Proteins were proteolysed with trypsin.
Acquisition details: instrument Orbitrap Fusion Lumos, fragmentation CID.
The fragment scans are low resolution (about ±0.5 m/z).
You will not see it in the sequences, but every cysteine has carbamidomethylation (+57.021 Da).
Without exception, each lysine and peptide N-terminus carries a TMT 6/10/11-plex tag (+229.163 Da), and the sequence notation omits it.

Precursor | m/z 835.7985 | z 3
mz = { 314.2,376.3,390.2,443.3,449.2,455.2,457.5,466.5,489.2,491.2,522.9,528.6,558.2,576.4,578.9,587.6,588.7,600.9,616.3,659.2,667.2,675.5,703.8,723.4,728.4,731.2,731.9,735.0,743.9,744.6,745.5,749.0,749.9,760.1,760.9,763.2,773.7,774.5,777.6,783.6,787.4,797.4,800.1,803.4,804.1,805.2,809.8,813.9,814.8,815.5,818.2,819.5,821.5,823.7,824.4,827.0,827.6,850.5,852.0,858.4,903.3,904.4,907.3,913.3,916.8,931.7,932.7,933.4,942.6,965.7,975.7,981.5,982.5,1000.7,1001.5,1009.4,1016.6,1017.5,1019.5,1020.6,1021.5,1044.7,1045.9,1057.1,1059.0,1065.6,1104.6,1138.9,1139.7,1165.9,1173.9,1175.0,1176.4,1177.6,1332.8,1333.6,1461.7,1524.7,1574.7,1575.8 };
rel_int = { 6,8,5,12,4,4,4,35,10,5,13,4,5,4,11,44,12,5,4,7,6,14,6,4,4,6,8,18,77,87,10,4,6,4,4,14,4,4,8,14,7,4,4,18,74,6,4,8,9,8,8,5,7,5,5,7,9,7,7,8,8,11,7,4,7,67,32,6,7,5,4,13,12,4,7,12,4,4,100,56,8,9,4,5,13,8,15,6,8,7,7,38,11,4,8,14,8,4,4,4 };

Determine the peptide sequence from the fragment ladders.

The precursor, m/z 835.7985 with charge state 3+, has neutral mass 2504.374 Da.

y ladder as read from the C-terminus, with water plus a proton (19.018) as the base:
y1 376.3: +357.3 = K(+229.16)
y? 931.7: +555.4 = an open gap
y? 1044.7: +113.0 = L/I
y? 1173.9: +129.2 = E
The whole peptide (MH+) lies 1331.5 above the last y ion, matching an open gap

b ladder (N-terminus first), start = proton (1.007):
b1 390.2: +389.2 = C(+57.02) with the terminal +229.16
b2 489.2: +99.0 = V
b3 576.4: +87.2 = S
b4 675.5: +99.1 = V
b5 803.4: +127.9 = Q
b6 904.4: +101.0 = T
b7 1019.5: +115.1 = D
b? 1332.8: +313.3 = an open gap
b? 1461.7: +128.9 = E
b? 1574.7: +113.0 = L/I

Partial sequence: CVSVQTD<313.3>EL<555.4>K. L is written for L/I.

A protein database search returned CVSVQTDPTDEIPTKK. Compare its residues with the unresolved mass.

PTD accounts for the 313.3 gap (calc. 313.127).
PTK[+229.1629] accounts for the 555.4 gap (calc. 555.358).
Total: 2504.376 Da calculated, 2504.374 Da from the precursor.

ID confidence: very strong, 99%
Peak labels: 376.3: y1 | 390.2: b1 | 466.5: y4^2 | 489.2: b2 | 522.9: y5^2 | 576.4: b3 | 587.6: y6^2 | 675.5: b4 | 735.0: y9-18^2 | 743.9: y9^2 | 803.4: b5 | 827.6: b13-18^2 | 852.0: y11^2 | 904.4: b6 | 931.7: y4 | 932.7: y4 M+1 | 965.7: y13^2 | 1001.5: b7-18 | 1009.4: y14^2 | 1019.5: b7 | 1020.6: b7 M+1 | 1044.7: y5 | 1045.9: y5 M+1 | 1059.0: y15^2 | 1065.6: b15^2 | 1173.9: y6 | 1332.8: b10 | 1461.7: b11 | 1574.7: b12 | 1575.8: b12 M+1